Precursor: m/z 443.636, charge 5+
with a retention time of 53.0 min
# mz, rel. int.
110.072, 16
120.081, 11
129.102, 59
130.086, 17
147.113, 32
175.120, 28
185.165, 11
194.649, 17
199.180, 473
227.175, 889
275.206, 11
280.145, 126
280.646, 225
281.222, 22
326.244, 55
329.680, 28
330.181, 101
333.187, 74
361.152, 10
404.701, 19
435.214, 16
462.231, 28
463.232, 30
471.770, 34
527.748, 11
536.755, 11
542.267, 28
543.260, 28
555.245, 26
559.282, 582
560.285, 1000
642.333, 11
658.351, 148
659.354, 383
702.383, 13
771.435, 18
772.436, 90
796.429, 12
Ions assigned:
129.10 → y1-H2O
471.77 → y8^2
147.11 → y1
404.70 → b7^2
194.65 → y3^2
130.09 → y1-NH3
110.07 → imm(H)
536.76 → b9^2
275.21 → y2
527.75 → b9-H2O^2
Call: DAKENLHYTTVADRPDIKK
Probability correct: 90%
Could also be: none in contention
Theoretical neutral mass: 2213.1440 Da | Share of listed intensity explained: 5% | Bond coverage: 6 of 18 | Order not shown by the fragments: D1-H7, Y8-T9, T10-V11, A12-D16

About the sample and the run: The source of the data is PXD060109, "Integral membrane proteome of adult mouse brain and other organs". Species of origin: Mus musculus. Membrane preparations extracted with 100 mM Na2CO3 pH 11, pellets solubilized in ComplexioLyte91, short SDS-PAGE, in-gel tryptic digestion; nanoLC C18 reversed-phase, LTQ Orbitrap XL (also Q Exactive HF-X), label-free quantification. Conditions of this sample: genotype: wild type; material: skeletal muscle; extract: integral membrane fraction (carbonate-extracted); time: adult. Proteolytic enzyme: trypsin.